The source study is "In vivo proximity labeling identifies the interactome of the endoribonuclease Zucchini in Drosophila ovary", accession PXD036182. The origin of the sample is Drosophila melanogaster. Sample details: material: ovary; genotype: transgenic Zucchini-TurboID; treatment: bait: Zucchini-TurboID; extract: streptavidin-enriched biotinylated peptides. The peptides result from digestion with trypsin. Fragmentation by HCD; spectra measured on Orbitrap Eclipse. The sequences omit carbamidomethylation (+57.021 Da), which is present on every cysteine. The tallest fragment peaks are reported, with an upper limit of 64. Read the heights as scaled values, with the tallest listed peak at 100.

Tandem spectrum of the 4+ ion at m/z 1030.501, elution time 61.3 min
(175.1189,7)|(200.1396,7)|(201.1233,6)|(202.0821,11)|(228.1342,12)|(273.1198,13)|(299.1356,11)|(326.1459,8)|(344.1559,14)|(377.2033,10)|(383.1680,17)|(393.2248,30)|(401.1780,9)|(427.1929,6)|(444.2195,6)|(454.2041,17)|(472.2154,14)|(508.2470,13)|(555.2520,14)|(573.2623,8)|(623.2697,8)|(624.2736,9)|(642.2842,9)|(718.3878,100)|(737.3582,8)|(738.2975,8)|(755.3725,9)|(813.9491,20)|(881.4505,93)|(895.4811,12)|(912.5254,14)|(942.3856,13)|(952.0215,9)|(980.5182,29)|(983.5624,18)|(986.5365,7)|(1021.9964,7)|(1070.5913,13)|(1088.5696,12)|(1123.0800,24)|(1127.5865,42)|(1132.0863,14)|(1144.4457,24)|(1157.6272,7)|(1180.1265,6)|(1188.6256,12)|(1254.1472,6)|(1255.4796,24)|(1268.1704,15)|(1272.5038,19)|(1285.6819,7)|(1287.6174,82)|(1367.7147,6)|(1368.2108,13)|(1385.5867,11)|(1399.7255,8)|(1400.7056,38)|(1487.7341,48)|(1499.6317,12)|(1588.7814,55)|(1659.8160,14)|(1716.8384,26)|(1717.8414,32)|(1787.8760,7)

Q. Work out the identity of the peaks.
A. 1255.4796 y11-NH3, 1123.0800 b22-H2O(2+), 1144.4457 y10, 813.9491 b16(2+), 1272.5038 y11, 983.5624 b10, 912.5254 b9, 1132.0863 b22(2+), 942.3856 y8, 508.2470 y4, 1070.5913 b11, 1368.2108 b26(2+) 13C, 1088.5696 b21(2+), 895.4811 b17(2+), 1188.6256 b23(2+), 1499.6317 y13, 1385.5867 y12, 377.2033 y3, 952.0215 b18(2+), 738.2975 y6, 1399.7255 b14, 623.2697 y5, 1285.6819 b13, 1157.6272 b12, 986.5365 b19-H2O(2+), 1254.1472 b24(2+), 1367.7147 b26(2+)

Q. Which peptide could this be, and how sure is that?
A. AAQSIARTIASSQNKVYLSADSLMLNIQDSGFDDMTEK (probable)

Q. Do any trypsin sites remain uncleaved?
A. Missed sites: 2, after R7 and K15.